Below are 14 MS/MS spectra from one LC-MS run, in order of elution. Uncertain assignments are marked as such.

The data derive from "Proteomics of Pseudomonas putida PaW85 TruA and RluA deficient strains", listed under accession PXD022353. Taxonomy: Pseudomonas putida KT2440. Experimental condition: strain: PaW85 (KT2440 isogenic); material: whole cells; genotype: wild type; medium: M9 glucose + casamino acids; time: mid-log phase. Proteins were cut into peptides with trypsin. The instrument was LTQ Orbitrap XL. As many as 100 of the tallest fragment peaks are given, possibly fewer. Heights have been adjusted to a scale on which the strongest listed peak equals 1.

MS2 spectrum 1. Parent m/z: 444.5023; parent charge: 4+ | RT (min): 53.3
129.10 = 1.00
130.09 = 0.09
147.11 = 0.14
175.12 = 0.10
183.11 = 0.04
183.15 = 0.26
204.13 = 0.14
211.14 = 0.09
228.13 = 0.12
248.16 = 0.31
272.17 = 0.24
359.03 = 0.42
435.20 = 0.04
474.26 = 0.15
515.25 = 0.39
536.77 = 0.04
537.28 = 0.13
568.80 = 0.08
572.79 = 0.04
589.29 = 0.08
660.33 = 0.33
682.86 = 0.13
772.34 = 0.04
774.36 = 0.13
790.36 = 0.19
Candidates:
1) KAPIIDGPKPSHSLEGK selected as M+1 90%
Formula: C79H132N22O24
Calculated monoisotopic mass: 1772.9785 Da
Taxon: Pseudomonas putida
Explained peaks: [(129.10, "y1-H2O"), (130.09, "y1-NH3"), (147.11, "y1"), (183.11, "b2-NH3"), (204.13, "y2"), (568.80, "y11++"), (682.86, "y13++")]

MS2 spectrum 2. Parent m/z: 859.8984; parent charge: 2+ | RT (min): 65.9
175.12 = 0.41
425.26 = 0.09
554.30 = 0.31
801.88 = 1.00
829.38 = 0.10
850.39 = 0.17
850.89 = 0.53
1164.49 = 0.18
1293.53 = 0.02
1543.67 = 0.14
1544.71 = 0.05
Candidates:
1) DGSQQTERFDEIHR selected as M+1 90%
Formula: C70H108N24O27
Calculated monoisotopic mass: 1716.7816 Da
Taxon: Pseudomonas putida
Explained peaks: [(175.12, "y1"), (425.26, "y3"), (554.30, "y4"), (801.88, "y13++"), (850.39, "precursor-H2O++"), (850.89, "precursor-NH3++"), (1164.49, "b10"), (1293.53, "b11"), (1543.67, "b13")]

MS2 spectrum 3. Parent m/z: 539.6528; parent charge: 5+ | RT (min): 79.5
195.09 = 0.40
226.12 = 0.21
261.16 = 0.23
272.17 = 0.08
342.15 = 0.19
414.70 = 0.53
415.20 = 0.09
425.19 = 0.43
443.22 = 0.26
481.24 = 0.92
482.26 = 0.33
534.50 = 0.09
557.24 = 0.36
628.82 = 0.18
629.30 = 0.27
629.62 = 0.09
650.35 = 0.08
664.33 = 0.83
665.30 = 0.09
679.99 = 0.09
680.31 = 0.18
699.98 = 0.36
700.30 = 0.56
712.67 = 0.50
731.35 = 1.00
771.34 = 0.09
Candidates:
1) HGFTNPDADRLSHGEHGGPDIGYNK selected as M+3 90%
Formula: C115H167N37O39
Calculated monoisotopic mass: 2690.2222 Da
Taxon: Pseudomonas putida
Explained peaks: [(195.09, "b2"), (261.16, "y2"), (342.15, "b3"), (415.20, "y12+++"), (425.19, "b4-H2O"), (481.24, "y4"), (557.24, "b5"), (679.99, "y19+++"), (699.98, "b20+++")]

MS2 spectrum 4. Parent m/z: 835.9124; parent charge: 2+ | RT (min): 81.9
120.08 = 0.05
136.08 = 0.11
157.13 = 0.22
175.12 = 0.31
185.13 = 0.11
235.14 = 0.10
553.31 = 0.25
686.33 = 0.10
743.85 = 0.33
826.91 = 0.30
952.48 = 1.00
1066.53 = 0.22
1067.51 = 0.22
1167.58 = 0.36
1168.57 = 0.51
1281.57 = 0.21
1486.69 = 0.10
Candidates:
1) ALN(deam)GFTNPSTNSYKR 90%
Formula: C72H111N21O25
Calculated monoisotopic mass: 1669.8060 Da
Taxon: Pseudomonas putida
Explained peaks: [(120.08, "imm F"), (136.08, "imm Y"), (157.13, "a2"), (175.12, "y1"), (185.13, "b2"), (553.31, "y4"), (686.33, "y12++"), (743.85, "y13++"), (826.91, "precursor-H2O++"), (952.48, "y8"), (1066.53, "y9"), (1167.58, "y10"), (1486.69, "y13")]

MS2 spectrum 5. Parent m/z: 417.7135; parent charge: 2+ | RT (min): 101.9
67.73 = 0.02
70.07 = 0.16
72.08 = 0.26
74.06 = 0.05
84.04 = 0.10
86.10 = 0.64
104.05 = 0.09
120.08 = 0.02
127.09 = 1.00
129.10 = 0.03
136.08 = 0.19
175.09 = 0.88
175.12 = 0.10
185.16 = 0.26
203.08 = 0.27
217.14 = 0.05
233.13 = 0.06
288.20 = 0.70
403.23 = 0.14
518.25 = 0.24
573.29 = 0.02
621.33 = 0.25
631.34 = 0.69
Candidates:
1) AMLDDLR selected as M+1 99%
Formula: C34H60N10O12S
Calculated monoisotopic mass: 832.4113 Da
Taxon: Pseudomonas putida
Explained peaks: [(86.10, "imm L/I"), (104.05, "imm M"), (175.09, "a2"), (175.12, "y1"), (203.08, "b2"), (288.20, "y2"), (403.23, "y3"), (518.25, "y4"), (631.34, "y5")]

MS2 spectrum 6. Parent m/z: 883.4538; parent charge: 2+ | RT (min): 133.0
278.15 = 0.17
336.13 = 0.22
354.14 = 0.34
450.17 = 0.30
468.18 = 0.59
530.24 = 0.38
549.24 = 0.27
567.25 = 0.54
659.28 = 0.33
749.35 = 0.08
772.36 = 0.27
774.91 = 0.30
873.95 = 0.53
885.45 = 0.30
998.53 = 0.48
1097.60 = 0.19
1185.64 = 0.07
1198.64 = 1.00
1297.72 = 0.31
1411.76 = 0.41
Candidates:
1) ESHNVTVLLIEHDMK selected as M+1 99%
Formula: C76H125N21O25S
Calculated monoisotopic mass: 1763.8876 Da
Taxon: Pseudomonas putida
Explained peaks: [(278.15, "y2"), (336.13, "b3-H2O"), (354.14, "b3"), (450.17, "b4-H2O"), (468.18, "b4"), (530.24, "y4"), (549.24, "b5-H2O"), (567.25, "b5"), (659.28, "y5"), (749.35, "b7-H2O"), (772.36, "y6"), (774.91, "y13++"), (873.95, "precursor-H2O++"), (885.45, "y7"), (998.53, "y8"), (1097.60, "y9"), (1198.64, "y10"), (1297.72, "y11"), (1411.76, "y12")]

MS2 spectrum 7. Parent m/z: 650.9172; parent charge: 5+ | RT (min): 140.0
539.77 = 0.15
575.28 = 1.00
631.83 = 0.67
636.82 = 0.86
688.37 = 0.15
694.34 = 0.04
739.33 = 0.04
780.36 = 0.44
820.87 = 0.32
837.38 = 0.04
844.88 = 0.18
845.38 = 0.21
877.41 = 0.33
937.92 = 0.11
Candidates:
1) HLEERGDQLAIIWEGDDPSEHRNITYR selected as M+1 90%
Formula: C140H213N43O47
Calculated monoisotopic mass: 3248.5599 Da
Taxon: Pseudomonas putida
Explained peaks: [(539.77, "b9++"), (575.28, "b10++"), (631.83, "b11++"), (636.82, "y10++"), (688.37, "b12++"), (694.34, "y11++"), (780.36, "y13++"), (837.38, "b7"), (844.88, "y14++"), (845.38, "y14++ isotope"), (937.92, "y15++")]

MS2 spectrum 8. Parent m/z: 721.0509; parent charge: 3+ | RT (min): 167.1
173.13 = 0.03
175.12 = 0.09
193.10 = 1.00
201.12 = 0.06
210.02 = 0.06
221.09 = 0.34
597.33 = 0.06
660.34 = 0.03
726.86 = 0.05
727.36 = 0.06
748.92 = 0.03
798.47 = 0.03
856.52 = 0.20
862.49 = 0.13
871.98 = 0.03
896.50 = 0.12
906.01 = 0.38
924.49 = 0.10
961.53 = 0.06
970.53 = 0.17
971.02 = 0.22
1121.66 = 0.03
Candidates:
1) GYESGAVDFLHKPLDTLAVK selected as M+1 90%
Formula: C99H154N24O30
Calculated monoisotopic mass: 2159.1263 Da
Taxon: Pseudomonas putida
Explained peaks: [(193.10, "a2"), (221.09, "b2"), (748.92, "y13++"), (798.47, "y14++"), (856.52, "y8"), (862.49, "y16++"), (906.01, "y17++"), (961.53, "y18-H2O++"), (970.53, "y18++"), (971.02, "y18++ isotope"), (1121.66, "y10")]

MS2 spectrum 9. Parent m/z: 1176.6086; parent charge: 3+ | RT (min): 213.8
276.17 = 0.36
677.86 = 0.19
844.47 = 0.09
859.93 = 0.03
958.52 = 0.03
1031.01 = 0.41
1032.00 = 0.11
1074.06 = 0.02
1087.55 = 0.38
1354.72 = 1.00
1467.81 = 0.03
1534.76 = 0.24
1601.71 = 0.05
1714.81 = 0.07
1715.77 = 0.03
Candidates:
1) AIFKPIYDQLDHNYLNDIPGLENPTSEVIAK 35%
2) AVFKPIYEQLDHNYLNDIPGLENPTSEVIAK 25%
Another sequence also explains some of the peaks.
Explained peaks, taking the likeliest candidate: [(276.17, "int. FK"), (677.86, "y13++"), (844.47, "y8"), (859.93, "b14++"), (958.52, "y9"), (1031.01, "b17++"), (1087.55, "y10"), (1354.72, "y13"), (1467.81, "y14"), (1534.76, "y27++")]

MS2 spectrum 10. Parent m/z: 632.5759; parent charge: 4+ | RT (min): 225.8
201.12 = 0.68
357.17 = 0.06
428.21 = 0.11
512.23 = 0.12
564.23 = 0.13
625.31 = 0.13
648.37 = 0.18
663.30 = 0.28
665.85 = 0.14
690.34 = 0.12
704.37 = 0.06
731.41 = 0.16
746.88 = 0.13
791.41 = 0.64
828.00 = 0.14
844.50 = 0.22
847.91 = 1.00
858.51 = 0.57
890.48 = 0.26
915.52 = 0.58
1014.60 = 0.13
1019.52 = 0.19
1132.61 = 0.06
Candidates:
1) TC(cam)HLLEAEAGLANMVAIDLEAKR selected as M+2 90%
Formula: C107H181N31O35S2
Calculated monoisotopic mass: 2524.2778 Da
Taxon: Pseudomonas putida
Explained peaks: [(512.23, "b4"), (625.31, "b5"), (665.85, "y12++"), (731.41, "y6"), (844.50, "y7"), (915.52, "y8"), (1014.60, "y9"), (1132.61, "y21++")]

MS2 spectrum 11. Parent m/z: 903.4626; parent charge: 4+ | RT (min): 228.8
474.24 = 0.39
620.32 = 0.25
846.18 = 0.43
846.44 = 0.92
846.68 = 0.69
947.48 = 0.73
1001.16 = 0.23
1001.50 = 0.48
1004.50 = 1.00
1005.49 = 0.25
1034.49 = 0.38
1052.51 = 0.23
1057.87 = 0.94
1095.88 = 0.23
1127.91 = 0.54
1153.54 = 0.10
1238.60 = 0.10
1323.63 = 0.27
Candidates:
1) VLAAGADIVHFDVMDNHYVPNLTIGPMVC(cam)TALR selected as M+1 55%
Explained peaks: [(474.24, "y8++"), (620.32, "y5"), (947.48, "y8"), (1004.50, "y9"), (1238.60, "b23-NH3++")]

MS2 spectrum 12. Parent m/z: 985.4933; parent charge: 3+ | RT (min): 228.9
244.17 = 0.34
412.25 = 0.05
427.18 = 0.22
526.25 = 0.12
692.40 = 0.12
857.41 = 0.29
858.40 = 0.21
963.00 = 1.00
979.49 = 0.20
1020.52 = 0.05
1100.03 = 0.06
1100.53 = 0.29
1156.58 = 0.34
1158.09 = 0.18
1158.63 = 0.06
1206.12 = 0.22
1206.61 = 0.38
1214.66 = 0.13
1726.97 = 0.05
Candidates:
1) QSLDVVLC(cam)N(deam)PPFHQQQVVGDFLAWR 40%
2) Q(deam)SLDVVLC(cam)NPPFHQQQVVGDFLAWR 10%
3) QSLDVVLC(cam)NPPFHQQQVVGDFLAWR selected as M+1 5%
Explained peaks, taking the likeliest candidate: [(427.18, "b4-NH3"), (692.40, "y5"), (963.00, "y16++"), (979.49, "precursor-H2O+++"), (1020.52, "y17++"), (1100.53, "y18++"), (1206.61, "y20++")]

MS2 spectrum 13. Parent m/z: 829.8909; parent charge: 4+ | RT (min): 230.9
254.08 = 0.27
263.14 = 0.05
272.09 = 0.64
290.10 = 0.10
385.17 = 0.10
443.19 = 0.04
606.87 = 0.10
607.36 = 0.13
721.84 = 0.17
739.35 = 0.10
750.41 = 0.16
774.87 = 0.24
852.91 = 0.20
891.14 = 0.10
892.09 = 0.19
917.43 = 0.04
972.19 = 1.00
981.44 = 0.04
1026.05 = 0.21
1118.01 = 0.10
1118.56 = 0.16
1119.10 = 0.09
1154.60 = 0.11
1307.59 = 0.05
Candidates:
1) AENQPTPGWVC(cam)LEQGVAAVAADSQHAWHER selected as M+2 90%
Formula: C143H212N44O46S
Calculated monoisotopic mass: 3313.5323 Da
Taxon: Pseudomonas putida
Explained peaks: [(443.19, "b4"), (739.35, "y13++"), (774.87, "y14++"), (852.91, "y16++"), (892.09, "y24+++"), (981.44, "b9"), (1118.01, "y20++"), (1307.59, "y11")]

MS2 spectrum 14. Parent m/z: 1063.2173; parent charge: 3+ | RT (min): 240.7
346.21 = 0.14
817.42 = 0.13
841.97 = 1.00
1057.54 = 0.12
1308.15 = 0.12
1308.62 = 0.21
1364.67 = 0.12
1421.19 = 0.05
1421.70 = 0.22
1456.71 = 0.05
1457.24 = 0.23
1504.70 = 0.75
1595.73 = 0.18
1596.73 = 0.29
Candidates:
1) ILDRFGDMQAELDPQRLEQEMVLLAQK selected as M+1 60%
Explained peaks: [(346.21, "y3"), (817.42, "b7"), (841.97, "y14++"), (1308.15, "b22++"), (1364.67, "b23++"), (1421.19, "b24++"), (1421.70, "b24++ isotope"), (1456.71, "b25++"), (1504.70, "b13")]